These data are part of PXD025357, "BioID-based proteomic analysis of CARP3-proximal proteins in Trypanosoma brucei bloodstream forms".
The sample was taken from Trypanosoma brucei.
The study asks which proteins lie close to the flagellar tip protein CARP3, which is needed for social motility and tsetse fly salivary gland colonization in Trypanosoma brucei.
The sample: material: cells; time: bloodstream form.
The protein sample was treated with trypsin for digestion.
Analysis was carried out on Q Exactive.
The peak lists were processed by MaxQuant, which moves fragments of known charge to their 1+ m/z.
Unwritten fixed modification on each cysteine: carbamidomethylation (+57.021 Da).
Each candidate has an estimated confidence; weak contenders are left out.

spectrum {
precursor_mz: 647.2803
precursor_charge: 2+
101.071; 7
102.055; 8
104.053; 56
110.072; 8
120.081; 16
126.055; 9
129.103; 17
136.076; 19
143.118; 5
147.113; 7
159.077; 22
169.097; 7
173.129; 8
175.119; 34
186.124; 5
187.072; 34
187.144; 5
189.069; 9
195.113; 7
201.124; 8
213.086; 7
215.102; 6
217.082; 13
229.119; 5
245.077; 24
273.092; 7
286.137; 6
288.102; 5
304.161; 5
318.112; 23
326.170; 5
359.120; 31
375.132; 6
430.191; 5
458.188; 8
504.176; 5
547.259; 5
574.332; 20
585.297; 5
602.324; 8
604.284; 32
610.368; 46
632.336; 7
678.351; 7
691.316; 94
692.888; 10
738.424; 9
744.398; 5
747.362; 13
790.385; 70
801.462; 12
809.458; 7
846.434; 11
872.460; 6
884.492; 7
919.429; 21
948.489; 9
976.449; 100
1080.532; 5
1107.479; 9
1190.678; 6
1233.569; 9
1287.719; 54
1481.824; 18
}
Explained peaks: 175.119 is y1, 304.161 is y2, 547.259 is y4, 604.284 is y5, 691.316 is y6, 790.385 is y7, 919.429 is y8, 976.449 is y9, 1107.479 is y10, 187.072 is b2, 318.112 is b3, 375.132 is b4, 504.176 is b5, 159.077 is a2, 189.069 is internal MG, 201.124 is internal EV-CO, 229.119 is internal EV, 102.055 is E immonium, 104.053 is M immonium
Suggested sequence: DAMGEVSGGWER
Confidence in the match: firm, 99%
PTMs: none
Molecular formula: C53H80N16O20S
Calculated monoisotopic mass: 1292.5456 Da
Precursor error: +0.4 ppm
Intensity explained: 52%
Bonds covered: 9 of 11
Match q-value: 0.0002
Species: Trypanosoma brucei
Neutral mass: 1292.546 Da
Order taken from the database: D1-A2, G9-W10